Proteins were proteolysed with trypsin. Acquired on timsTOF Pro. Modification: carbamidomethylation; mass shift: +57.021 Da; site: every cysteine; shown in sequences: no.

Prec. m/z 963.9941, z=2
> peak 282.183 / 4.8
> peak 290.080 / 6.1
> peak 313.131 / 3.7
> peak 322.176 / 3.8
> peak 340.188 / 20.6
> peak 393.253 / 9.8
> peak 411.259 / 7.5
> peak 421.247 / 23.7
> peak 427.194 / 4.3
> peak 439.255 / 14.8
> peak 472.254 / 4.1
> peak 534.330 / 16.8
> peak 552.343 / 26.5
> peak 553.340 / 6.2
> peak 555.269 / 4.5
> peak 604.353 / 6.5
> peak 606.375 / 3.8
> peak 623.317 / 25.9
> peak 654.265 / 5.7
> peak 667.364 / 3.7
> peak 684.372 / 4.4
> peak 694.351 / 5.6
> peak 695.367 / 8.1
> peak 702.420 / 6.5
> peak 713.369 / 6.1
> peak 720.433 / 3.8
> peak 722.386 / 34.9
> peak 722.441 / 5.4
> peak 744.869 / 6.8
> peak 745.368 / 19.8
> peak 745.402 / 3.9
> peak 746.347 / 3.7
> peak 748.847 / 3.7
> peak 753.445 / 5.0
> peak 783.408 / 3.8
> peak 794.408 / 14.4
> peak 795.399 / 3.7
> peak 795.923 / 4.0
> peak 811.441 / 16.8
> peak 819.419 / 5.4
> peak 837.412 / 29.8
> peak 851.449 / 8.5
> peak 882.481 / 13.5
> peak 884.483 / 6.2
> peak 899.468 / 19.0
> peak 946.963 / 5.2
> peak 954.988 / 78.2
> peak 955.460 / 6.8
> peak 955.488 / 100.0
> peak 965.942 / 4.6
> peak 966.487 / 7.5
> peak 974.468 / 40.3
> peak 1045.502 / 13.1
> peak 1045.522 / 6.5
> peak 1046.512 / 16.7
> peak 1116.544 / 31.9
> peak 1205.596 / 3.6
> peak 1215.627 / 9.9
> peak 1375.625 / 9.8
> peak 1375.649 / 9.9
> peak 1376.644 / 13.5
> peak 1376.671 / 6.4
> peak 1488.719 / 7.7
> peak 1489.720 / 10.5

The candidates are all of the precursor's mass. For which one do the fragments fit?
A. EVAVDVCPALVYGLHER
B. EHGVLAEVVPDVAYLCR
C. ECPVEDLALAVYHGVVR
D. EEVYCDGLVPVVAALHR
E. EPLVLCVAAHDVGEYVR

EPLVLCVAAHDVGEYVR (E).

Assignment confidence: 0.99
Peaks accounted for:
mz,ion
623.32,y5+
722.39,y6+
837.41,y7+
974.47,y8+
1045.50,y9+
1116.54,y10+
1215.63,y11+
1375.65,y12+
1488.72,y13+
744.87,y13++
794.41,y14++
899.47,y16++
340.19,b3+
439.26,b4+
552.34,b5+
811.44,b7+
882.48,b8+
1205.60,b11+
322.18,b3-H2O+
421.25,b4-H2O+
534.33,b5-H2O+
694.35,b6-H2O+
411.26,a4+
954.99,precursor-H2O++
955.49,precursor-NH3++
1046.51,y9+ isotope
1376.64,y12+ isotope
1489.72,y13+ isotope